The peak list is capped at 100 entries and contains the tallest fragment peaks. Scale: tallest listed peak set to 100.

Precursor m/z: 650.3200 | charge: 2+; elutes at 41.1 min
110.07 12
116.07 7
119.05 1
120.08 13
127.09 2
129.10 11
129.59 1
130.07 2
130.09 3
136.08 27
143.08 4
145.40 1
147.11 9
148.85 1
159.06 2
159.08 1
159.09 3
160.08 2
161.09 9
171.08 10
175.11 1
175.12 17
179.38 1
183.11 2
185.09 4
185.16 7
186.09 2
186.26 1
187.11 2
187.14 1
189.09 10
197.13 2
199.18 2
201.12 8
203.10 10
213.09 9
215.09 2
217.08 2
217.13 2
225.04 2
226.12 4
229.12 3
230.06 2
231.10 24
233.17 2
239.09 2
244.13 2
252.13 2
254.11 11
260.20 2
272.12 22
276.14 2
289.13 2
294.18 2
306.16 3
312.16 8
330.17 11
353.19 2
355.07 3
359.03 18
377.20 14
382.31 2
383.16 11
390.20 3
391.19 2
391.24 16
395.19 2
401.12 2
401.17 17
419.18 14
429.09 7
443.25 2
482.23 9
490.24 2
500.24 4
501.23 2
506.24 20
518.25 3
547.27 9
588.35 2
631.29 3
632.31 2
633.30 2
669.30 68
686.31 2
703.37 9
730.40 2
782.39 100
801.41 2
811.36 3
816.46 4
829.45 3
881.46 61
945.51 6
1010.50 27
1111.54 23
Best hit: STTEVIYEAMR
Certainty: 99%
Not ruled out: n/a
Molecular formula: C55H90N14O20S; Error: +6.0 ppm; Matched intensity: 68%; Backbone bonds with an ion: 9 of 10; Source protein: DCC-interacting protein 13-beta (APPL2, Q8NEU8)
Fragment annotation: 175.12 is y1+, 306.16 is y2+, 377.20 is y3+, 506.24 is y4+, 669.30 is y5+, 782.39 is y6+, 881.46 is y7+, 1010.50 is y8+, 1111.54 is y9+, 189.09 is b2+, 419.18 is b4+, 518.25 is b5+, 289.13 is y2-NH3+, 547.27 is y9-H2O++, 171.08 is b2-H2O+, 272.12 is b3-H2O+, 401.17 is b4-H2O+, 500.24 is b5-H2O+, 161.09 is a2+, 175.11 is int TT-CO, 185.09 is int TT-H2O, 201.12 is int EV-CO, 203.10 is int TT, 213.09 is int TE-H2O, 229.12 is int EV, 231.10 is int TE, 312.16 is int TEV-H2O, 330.17 is int TEV, 443.25 is int TEVI, 136.08 is imm(Y)

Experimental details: The sample under study is from Homo sapiens. Fragmentation by HCD.